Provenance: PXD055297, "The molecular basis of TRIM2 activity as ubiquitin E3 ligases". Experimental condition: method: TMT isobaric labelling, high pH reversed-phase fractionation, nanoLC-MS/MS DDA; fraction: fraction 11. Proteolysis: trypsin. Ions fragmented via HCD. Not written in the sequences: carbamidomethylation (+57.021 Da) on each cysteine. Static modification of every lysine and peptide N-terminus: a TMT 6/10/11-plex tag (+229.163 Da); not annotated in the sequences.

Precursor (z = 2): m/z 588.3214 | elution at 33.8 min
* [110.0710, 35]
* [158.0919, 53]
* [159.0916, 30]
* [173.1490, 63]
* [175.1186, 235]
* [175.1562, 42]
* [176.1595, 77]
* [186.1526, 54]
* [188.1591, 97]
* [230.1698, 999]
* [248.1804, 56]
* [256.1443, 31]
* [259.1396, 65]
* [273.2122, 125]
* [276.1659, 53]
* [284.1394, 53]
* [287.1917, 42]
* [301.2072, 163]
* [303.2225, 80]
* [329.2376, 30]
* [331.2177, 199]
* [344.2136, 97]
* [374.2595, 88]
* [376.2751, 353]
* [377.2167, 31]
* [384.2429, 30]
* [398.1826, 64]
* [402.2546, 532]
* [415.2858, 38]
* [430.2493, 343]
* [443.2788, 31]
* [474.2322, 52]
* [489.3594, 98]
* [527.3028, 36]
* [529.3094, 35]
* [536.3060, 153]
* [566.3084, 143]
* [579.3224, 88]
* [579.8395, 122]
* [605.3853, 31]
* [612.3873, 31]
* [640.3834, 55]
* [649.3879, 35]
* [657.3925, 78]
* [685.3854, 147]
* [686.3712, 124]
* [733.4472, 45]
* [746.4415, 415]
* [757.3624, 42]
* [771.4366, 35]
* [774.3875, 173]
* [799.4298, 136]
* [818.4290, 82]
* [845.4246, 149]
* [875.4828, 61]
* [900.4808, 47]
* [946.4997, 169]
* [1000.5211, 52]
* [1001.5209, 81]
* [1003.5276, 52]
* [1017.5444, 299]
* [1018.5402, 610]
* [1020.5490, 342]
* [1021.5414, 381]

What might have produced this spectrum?
TAPWNTTR
Probability: 0.99
Other candidates: nothing close

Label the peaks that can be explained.
230.17 -> tag ion; 402.25 -> b2+; 175.12 -> y1+; 331.22 -> b1+; 774.39 -> y6+; 845.42 -> y7+; 685.39 -> b4+; 799.43 -> b5+; 374.26 -> a2+; 1001.52 -> b7+; 303.22 -> a1+; 657.39 -> a4+; 259.14 -> y2-NH3+; 398.18 -> internal PWN; 276.17 -> y2+; 158.09 -> y1-NH3+; 474.23 -> y4-NH3+; 900.48 -> b6+; 757.36 -> y6-NH3+; 771.44 -> a5+; 377.22 -> y3+; 384.24 -> b2-H2O+; 159.09 -> immonium W

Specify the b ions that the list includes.
b1, b2, b4, b5, b6 and b7.

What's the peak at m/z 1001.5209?
That's b7+ at m/z 1001.5209, in other words the first 7 residues (TAPWNTT), charge 1+.